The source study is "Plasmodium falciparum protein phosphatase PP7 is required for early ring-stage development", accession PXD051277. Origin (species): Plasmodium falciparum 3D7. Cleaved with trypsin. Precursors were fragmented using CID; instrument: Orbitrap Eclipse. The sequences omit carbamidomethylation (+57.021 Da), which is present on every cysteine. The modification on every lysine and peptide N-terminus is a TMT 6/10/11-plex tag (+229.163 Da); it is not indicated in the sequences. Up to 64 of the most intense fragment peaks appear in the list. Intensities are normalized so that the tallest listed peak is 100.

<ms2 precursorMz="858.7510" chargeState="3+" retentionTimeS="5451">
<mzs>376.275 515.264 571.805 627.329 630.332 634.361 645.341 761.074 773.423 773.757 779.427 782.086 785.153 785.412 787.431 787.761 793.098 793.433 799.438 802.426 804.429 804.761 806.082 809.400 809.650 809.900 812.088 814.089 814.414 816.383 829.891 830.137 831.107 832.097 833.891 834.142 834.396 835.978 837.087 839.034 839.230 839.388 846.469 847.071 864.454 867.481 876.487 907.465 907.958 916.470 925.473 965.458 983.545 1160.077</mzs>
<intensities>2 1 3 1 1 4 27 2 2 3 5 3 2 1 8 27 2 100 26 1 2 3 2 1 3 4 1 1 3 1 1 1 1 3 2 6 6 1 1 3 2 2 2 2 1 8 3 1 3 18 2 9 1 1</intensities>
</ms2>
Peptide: NSVDIRS(+79.97)IAS(+79.97)IRNEINNNR
Reliability: more likely than not, 80%
Lower-ranked matches: NS(+79.97)VDIRSIAS(+79.97)IRNEINNNR - less likely, 5%
Protein: TMEM121 domain-containing protein, putative (PF3D7_0216800, O96246)
Residues: 335-353
Protein's organism: Plasmodium falciparum
Neutral mass: 2573.231 Da
What each peak is (first sequence): 515.264 -> y8++; 571.805 -> y9++; 627.329 -> b4-H2O; 630.332 -> y5; 645.341 -> b4; 802.426 -> b12-H3PO4++; 916.470 -> y15-H3PO4++; 965.458 -> y15++; 983.545 -> b7-H3PO4